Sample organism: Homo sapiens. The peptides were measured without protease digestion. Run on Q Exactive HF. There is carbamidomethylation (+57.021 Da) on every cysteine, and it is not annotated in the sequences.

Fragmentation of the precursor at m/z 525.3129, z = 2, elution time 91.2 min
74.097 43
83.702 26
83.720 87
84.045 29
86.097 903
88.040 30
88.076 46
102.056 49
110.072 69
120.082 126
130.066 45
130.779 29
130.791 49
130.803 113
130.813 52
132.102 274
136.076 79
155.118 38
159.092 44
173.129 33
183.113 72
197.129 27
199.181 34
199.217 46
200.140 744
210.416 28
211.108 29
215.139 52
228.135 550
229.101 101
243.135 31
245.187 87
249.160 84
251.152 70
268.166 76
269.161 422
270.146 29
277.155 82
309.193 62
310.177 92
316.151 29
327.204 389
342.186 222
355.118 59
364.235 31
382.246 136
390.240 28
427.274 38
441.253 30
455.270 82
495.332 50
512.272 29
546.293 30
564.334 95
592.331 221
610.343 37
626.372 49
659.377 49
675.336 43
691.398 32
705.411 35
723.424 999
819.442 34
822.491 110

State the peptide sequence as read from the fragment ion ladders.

The neutral mass is 1048.611 Da for the 2+ precursor at m/z 525.3129.

Starting from water plus a proton (19.018), the y series reads from the C-terminus:
y1 132.102: +113.084 = L/I
y2 269.161: +137.059 = H
y3 382.246: +113.085 = L/I
y4 495.332: +113.086 = L/I
y5 626.372: +131.040 = M
y6 723.424: +97.052 = P
y7 822.491: +99.067 = V
End of the y ladder to MH+: 227.13 = a gap that may be A + R, or L/I + N, or Q + V (this step gives no order)

b series | from N-terminus | start H+ (1.007):
b2 228.135: +227.128 = a gap that may be A + R, or L/I + N, or Q + V (this step gives no order)
b3 327.204: +99.069 = V

Reading, N- to C-terminus: [gap 227.128]VPMLLHL (unresolved stretches are given as masses). Any L could be I.

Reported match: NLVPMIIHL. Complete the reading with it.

227.128 = NL (calculated 227.127)
Whole peptide: calculated 1048.610 Da, measured 1048.611.

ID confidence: 0.99
Peak assignments:
y6 723.424
L/I immonium 86.097
a2 200.140
b2 228.135
y2 269.161
b3 327.204
y1 132.102
internal PMI 342.186
internal PMIIH 592.331
y3 382.246
y7 822.491
internal PM 229.101
b3-NH3 310.177
internal PMII 455.270
y2-H2O 251.152
H immonium 110.072
b3-H2O 309.193
y4 495.332
y5 626.372
y3-H2O 364.235
internal LVPM 441.253
b2-NH3 211.108
internal VP 197.129